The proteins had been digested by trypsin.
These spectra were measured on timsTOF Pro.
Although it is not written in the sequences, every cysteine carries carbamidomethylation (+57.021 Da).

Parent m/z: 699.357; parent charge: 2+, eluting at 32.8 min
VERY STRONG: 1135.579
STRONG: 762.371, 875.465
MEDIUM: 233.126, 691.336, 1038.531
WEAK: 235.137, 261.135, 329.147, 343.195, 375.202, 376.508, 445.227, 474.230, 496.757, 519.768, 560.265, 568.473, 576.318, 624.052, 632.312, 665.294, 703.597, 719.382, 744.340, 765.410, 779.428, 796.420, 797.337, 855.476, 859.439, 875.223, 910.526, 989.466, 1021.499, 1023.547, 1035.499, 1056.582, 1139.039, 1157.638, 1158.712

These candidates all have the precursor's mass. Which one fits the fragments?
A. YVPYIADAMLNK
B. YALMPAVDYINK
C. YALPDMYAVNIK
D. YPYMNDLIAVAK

(A)
For the b and y ions, the match counts are 6 for A, 0 for B, 1 for C and 0 for D.

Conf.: 99%
What each peak is:
* 576.318 = y5
* 691.336 = y6
* 875.465 = y8
* 1038.531 = y9
* 519.768 = y9^2
* 1135.579 = y10
* 1021.499 = y9-NH3